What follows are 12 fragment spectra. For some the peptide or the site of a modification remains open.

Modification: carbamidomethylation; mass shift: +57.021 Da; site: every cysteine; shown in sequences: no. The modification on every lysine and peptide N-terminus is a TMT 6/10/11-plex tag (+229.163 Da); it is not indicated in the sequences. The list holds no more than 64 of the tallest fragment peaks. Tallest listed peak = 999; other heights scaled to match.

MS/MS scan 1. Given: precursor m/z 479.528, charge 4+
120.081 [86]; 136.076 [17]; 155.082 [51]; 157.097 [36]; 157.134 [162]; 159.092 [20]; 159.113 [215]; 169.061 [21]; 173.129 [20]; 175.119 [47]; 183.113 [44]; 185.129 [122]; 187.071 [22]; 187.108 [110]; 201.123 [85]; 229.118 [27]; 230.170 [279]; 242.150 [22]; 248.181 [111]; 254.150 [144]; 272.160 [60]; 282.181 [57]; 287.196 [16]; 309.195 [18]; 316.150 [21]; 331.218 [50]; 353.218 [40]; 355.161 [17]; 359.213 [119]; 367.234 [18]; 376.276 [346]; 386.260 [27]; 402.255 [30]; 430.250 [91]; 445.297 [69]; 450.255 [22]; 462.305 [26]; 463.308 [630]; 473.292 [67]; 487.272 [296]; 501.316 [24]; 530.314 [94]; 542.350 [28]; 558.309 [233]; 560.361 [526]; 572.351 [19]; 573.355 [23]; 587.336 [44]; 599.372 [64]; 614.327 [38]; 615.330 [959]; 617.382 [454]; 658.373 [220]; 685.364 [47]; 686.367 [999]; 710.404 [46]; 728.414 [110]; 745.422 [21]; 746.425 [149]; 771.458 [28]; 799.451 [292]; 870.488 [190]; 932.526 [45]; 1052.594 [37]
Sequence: EAGAGALAISVEGPSK (very strong)
Molecular formula: C78[13C]8H145N19[15N]2O27
Theoretical neutral mass: 1914.0828 Da
Order not shown by the fragments: S10-V11
Marked peaks:
- y1, 376.276
- y2, 463.308
- y3, 560.361
- y4, 617.382
- y4++, 309.195
- y5, 746.425
- y7, 932.526
- b1, 359.213
- b2, 430.250
- b3, 487.272
- b4, 558.309
- b5, 615.330
- b6, 686.367
- b7, 799.451
- b8, 870.488
- y2-H2O, 445.297
- y3-H2O, 542.350
- y4-H2O, 599.372
- y5-H2O, 728.414
- b10-H2O, 1052.594
- a1, 331.218
- a2, 402.255
- a4, 530.314
- a5, 587.336
- a6, 658.373
- a7, 771.458
- internal GP, 155.082
- internal AL-CO, 157.134
- internal SV-CO, 159.113
- internal EG-H2O, 169.061
- internal IS-CO, 173.129
- internal IS-H2O, 183.113
- internal AL, 185.129
- internal EG, 187.071
- internal SV, 187.108
- internal IS, 201.123
- internal VE, 229.118
- internal GAL, 242.150
- internal AIS-H2O, 254.150
- internal AIS, 272.160
- internal SVE, 316.150
- whole tag, 230.170

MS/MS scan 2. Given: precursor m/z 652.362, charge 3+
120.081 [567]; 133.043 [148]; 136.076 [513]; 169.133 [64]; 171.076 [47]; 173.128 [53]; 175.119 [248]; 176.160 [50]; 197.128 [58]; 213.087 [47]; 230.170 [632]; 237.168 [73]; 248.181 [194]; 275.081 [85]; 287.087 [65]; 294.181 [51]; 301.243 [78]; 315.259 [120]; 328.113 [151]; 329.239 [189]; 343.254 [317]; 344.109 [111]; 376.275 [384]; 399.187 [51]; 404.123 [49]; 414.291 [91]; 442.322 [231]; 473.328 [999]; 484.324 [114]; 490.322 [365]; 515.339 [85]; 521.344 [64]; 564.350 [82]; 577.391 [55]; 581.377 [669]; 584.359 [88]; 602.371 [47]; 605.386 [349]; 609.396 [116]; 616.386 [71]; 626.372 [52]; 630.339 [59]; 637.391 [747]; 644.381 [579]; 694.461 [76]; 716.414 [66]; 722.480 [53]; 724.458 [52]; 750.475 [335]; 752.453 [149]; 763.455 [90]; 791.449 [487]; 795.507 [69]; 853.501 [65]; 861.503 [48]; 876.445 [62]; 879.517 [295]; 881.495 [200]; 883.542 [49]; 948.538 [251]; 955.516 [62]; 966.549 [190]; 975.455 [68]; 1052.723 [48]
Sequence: LFFIESICNEPK (very strong)
Molecular formula: C85[13C]8H145N17[15N]2O24S
Theoretical neutral mass: 1954.0640 Da
Order not shown by the fragments: none
Marked peaks:
- y1, 376.275
- y2, 473.328
- y2++, 237.168
- y3, 602.371
- y4, 716.414
- y5, 876.445
- b1, 343.254
- b2, 490.322
- b3, 637.391
- b4, 750.475
- b5, 879.517
- b6, 966.549
- y3-H2O, 584.359
- b5-H2O, 861.503
- b6-H2O, 948.538
- a1, 315.259
- a3, 609.396
- a4, 722.480
- internal CN, 275.081
- internal CNE, 404.123
- immonium F, 120.081
- immonium C(cam), 133.043
- whole tag, 230.170

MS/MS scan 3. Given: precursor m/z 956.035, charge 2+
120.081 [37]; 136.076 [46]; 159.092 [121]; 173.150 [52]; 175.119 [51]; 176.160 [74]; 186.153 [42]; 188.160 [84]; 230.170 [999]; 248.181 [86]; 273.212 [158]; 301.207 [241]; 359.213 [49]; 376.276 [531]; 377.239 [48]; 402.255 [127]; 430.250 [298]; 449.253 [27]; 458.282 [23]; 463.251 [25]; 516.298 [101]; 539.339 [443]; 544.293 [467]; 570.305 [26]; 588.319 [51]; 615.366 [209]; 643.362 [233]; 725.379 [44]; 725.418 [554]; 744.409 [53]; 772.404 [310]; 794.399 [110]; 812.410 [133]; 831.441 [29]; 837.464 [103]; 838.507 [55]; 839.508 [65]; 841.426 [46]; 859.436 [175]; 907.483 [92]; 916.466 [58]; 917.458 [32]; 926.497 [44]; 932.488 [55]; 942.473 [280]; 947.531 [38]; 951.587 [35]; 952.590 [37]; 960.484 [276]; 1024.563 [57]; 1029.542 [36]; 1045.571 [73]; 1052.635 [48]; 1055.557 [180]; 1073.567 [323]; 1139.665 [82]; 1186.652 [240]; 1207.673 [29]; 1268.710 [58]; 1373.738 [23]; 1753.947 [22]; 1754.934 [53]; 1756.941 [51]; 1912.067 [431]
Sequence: ADNIESTLIWYK (very strong)
Molecular formula: C83[13C]8H141N17[15N]2O25
Theoretical neutral mass: 1910.0555 Da
Order not shown by the fragments: D2-I4
Marked peaks:
- y1, 376.276
- y2, 539.339
- y3, 725.418
- y4, 838.507
- y5, 951.587
- y6, 1052.635
- y7, 1139.665
- y8, 1268.710
- b1, 301.207
- b4, 643.362
- b5, 772.404
- b6, 859.436
- b7, 960.484
- b8, 1073.567
- b9, 1186.652
- b6-H2O, 841.426
- b7-H2O, 942.473
- b8-H2O, 1055.557
- a1, 273.212
- a4, 615.366
- a5, 744.409
- a6, 831.441
- a7, 932.488
- a8, 1045.571
- precursor-NH3++, 947.531
- immonium Y, 136.076
- immonium W, 159.092
- whole tag, 230.170
- y5 isotope, 952.590

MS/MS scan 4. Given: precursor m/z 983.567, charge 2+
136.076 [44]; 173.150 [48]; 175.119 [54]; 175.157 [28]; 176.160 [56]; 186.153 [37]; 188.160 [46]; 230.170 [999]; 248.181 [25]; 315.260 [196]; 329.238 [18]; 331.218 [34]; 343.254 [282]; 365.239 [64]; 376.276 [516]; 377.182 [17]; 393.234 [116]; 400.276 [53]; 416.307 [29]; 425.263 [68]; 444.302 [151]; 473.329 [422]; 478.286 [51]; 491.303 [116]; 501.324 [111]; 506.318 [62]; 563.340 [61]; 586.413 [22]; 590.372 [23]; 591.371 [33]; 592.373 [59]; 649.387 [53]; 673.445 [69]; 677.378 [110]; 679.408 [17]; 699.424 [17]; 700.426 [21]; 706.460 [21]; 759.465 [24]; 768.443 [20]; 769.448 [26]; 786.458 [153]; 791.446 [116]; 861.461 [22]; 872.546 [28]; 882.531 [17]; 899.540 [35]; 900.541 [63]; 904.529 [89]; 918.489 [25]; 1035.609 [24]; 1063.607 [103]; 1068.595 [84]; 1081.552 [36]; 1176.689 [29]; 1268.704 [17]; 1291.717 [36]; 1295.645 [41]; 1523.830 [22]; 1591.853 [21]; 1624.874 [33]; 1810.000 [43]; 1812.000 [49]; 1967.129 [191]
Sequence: none found

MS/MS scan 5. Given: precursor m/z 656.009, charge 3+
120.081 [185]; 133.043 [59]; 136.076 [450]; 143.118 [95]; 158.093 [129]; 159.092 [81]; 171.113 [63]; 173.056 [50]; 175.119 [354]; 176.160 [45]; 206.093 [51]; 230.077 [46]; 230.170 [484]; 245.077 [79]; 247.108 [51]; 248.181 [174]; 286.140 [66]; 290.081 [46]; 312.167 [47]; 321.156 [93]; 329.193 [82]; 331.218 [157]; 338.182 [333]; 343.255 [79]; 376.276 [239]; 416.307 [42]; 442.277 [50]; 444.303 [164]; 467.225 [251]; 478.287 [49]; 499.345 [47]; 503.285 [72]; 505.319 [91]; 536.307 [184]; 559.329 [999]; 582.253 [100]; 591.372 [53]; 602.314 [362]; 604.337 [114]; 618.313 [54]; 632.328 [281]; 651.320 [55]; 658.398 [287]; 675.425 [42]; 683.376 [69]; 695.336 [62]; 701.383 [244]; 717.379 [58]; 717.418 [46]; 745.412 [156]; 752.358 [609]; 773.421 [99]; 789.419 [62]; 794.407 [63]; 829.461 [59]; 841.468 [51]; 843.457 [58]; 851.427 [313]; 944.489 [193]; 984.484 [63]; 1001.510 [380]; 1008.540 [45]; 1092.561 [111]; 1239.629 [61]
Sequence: no reliable match

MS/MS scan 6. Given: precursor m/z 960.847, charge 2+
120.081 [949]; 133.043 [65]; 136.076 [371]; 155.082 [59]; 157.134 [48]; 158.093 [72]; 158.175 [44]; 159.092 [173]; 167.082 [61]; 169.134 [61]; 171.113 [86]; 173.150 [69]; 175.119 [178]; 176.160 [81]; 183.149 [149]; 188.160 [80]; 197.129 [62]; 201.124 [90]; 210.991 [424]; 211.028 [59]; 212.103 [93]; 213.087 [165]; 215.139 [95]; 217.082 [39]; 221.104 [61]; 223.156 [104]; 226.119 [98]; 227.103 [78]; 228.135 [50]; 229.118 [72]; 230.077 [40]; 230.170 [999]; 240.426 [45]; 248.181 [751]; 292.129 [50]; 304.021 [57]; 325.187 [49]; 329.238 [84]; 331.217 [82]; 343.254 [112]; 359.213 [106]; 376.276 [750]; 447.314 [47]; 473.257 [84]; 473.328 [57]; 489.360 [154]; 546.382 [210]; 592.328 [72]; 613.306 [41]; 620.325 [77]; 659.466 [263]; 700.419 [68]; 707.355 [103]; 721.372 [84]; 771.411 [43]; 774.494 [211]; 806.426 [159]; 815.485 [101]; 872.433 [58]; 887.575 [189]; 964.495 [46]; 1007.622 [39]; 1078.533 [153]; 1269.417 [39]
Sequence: none found

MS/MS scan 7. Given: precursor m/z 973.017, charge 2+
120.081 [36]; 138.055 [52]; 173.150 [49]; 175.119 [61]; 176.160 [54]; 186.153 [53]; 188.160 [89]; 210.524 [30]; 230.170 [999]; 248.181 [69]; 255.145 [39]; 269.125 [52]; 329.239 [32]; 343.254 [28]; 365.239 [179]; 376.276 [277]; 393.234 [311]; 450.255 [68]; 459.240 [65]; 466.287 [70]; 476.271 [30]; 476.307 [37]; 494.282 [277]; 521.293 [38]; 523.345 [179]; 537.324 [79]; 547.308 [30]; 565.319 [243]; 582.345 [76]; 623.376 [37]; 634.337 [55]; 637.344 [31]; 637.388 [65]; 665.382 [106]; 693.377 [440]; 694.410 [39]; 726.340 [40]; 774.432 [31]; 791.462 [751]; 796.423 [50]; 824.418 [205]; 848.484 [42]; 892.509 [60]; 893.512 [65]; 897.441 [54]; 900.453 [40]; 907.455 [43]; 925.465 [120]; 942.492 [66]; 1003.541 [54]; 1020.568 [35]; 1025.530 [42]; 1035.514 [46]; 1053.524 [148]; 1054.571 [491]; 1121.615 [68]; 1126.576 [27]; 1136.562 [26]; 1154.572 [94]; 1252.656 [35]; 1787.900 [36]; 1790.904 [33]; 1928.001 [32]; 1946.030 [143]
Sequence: YTAQESKEMFPR (moderate)
Marked peaks:
- y1, 175.119
- y8, 1252.656
- b1, 393.234
- b2, 494.282
- b3, 565.319
- b4, 693.377
- y2-NH3, 255.145
- b2-H2O, 476.271
- b3-H2O, 547.308
- a1, 365.239
- a2, 466.287
- a3, 537.324
- a4, 665.382
- immonium F, 120.081
- whole tag, 230.170

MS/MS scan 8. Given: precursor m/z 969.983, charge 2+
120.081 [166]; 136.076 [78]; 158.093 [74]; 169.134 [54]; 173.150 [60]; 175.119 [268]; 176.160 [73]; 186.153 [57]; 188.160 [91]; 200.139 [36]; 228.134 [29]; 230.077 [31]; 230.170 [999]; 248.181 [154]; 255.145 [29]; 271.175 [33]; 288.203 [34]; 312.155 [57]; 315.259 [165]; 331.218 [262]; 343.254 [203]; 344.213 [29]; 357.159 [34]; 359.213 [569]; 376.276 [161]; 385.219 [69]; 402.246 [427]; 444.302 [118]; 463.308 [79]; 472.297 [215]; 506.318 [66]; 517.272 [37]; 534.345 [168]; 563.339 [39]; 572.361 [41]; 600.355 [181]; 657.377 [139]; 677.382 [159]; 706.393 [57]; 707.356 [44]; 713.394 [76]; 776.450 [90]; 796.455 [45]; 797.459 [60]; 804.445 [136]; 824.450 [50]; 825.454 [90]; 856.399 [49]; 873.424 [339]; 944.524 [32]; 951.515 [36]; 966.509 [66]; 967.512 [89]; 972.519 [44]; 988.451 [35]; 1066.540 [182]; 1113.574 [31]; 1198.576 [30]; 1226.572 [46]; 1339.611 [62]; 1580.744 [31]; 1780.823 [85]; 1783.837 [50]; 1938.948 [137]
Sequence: EIQGFFDCPVDNLR (very strong)
Molecular formula: C83[13C]4H132N21[15N]O26S
Theoretical neutral mass: 1937.9508 Da
Order not shown by the fragments: P9-V10
Marked peaks:
- y1, 175.119
- y2, 288.203
- y3, 402.246
- y4, 517.272
- y6, 713.394
- y7, 873.424
- y8, 988.451
- y11, 1339.611
- y13, 1580.744
- b1, 359.213
- b2, 472.297
- b3, 600.355
- b4, 657.377
- b5, 804.445
- b6, 951.515
- b7, 1066.540
- b8, 1226.572
- y1-NH3, 158.093
- y2-NH3, 271.175
- y3-NH3, 385.219
- y7-NH3, 856.399
- a1, 331.218
- a2, 444.302
- a3, 572.361
- a5, 776.450
- a8, 1198.576
- precursor, 1938.948
- internal NL-CO, 200.139
- internal NL, 228.134
- internal DN, 230.077
- internal PVD, 312.155
- internal CPV, 357.159
- immonium F, 120.081
- whole tag, 230.170

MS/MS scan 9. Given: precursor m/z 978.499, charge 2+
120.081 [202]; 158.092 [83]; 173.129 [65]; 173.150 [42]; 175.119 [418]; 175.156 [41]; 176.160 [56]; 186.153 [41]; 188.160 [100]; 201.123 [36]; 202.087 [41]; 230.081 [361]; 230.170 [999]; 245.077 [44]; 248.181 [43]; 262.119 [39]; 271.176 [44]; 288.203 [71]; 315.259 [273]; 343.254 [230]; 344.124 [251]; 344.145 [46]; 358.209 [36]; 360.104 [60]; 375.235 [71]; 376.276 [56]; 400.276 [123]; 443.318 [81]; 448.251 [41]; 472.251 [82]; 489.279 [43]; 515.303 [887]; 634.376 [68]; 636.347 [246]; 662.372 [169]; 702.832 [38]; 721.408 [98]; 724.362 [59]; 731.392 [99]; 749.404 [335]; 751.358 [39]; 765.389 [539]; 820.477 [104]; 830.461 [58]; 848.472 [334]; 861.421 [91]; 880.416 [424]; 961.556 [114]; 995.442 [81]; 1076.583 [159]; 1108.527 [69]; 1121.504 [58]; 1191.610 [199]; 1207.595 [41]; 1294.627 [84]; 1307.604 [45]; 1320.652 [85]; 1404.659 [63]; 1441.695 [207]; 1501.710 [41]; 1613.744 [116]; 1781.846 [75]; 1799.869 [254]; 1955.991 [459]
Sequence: LGDFSVIDDEFNSIR (very strong)
Molecular formula: C84[13C]4H135N20[15N]O29
Theoretical neutral mass: 1954.9839 Da
Order not shown by the fragments: none
Marked peaks:
- y1, 175.119
- y2, 288.203
- y3, 375.235
- y4, 489.279
- y5, 636.347
- y6, 765.389
- y7, 880.416
- y8, 995.442
- y9, 1108.527
- y10, 1207.595
- y11, 1294.627
- y12, 1441.695
- y14, 1613.744
- b1, 343.254
- b2, 400.276
- b3, 515.303
- b4, 662.372
- b5, 749.404
- b6, 848.472
- b7, 961.556
- b8, 1076.583
- b9, 1191.610
- b10, 1320.652
- y1-NH3, 158.092
- y2-NH3, 271.176
- y3-NH3, 358.209
- y4-NH3, 472.251
- b5-H2O, 731.392
- b6-H2O, 830.461
- a1, 315.259
- a4, 634.376
- a5, 721.408
- a6, 820.477
- precursor, 1955.991
- internal SI-CO, 173.129
- internal SI, 201.123
- internal DE, 245.077
- internal FN, 262.119
- internal IDD, 344.145
- internal DDE, 360.104
- immonium F, 120.081
- whole tag, 230.170

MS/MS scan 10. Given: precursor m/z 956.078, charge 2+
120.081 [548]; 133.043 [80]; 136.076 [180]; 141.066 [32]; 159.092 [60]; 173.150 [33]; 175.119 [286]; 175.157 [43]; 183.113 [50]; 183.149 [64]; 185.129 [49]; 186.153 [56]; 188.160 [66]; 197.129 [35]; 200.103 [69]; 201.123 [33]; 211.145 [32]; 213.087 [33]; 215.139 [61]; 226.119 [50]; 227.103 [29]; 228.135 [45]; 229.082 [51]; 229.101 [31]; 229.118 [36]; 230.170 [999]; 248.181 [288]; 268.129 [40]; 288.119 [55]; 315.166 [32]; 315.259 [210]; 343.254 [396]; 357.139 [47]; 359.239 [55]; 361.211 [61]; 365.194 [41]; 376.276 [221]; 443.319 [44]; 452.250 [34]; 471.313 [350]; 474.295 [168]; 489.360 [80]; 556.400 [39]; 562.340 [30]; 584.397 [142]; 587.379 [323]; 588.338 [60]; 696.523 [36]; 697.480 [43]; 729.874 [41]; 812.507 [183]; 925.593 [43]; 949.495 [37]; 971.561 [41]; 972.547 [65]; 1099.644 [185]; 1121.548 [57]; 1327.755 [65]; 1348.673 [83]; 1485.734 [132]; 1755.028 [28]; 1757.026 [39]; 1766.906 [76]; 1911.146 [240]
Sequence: IQLIDISNILAEAIR (very strong)
Molecular formula: C83[13C]4H152N21[15N]O25
Theoretical neutral mass: 1910.1404 Da
Order not shown by the fragments: S7-E12, A13-I14
Marked peaks:
- y1, 175.119
- y3, 359.239
- y10, 1099.644
- y12, 1327.755
- b1, 343.254
- b2, 471.313
- b3, 584.397
- b4, 697.480
- b5, 812.507
- b6, 925.593
- a1, 315.259
- a2, 443.319
- a3, 556.400
- precursor, 1911.146
- internal ISN, 315.166
- whole tag, 230.170

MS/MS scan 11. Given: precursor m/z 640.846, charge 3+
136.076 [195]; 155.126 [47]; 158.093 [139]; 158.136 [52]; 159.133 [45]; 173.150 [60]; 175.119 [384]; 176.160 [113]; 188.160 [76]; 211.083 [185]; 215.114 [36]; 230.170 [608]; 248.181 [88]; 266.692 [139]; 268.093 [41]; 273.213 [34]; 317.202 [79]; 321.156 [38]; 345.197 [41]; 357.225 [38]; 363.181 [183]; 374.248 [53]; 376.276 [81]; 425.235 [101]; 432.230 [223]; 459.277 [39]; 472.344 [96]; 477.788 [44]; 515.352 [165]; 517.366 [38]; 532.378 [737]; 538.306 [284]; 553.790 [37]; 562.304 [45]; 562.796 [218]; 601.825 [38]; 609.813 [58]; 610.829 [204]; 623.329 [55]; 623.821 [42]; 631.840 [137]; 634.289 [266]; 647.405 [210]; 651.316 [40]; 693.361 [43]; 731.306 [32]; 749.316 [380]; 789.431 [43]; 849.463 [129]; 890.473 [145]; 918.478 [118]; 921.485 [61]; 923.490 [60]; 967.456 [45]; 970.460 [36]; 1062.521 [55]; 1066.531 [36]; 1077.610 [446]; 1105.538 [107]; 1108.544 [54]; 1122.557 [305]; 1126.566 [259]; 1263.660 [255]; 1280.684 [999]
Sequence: no reliable match

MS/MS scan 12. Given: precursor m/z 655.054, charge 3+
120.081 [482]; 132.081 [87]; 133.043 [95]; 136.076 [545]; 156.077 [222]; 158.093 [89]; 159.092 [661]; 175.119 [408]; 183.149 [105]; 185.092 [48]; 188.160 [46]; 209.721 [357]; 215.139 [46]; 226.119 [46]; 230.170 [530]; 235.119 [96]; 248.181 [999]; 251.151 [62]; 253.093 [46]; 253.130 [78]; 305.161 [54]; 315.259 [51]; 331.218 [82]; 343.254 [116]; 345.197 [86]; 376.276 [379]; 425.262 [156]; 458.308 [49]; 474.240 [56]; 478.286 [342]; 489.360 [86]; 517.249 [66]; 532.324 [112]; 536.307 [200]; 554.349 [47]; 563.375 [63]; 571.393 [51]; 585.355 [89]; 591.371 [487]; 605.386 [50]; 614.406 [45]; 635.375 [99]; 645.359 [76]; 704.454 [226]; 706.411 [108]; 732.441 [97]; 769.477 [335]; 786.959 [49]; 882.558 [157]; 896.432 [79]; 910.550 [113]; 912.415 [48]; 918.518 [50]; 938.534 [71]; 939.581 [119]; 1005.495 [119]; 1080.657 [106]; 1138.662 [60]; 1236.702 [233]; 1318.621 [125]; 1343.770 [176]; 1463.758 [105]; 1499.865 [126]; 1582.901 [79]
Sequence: none found

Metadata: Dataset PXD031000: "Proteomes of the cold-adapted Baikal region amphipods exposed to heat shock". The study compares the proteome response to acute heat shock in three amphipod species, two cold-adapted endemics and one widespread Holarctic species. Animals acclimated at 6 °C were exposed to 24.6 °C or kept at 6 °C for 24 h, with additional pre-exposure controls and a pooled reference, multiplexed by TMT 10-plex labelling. Conditions of this sample: organism: Eulimnogammarus cyaneus; material: whole body; mixed conditions: heat shock (24.6 °C, 24 h), control 6 °C before and after exposition, pooled reference. Cleaved with trypsin. Data acquired on Q Exactive. These are deconvoluted peaks, so an ion of higher charge, the precursor included, can appear at its 1+ m/z.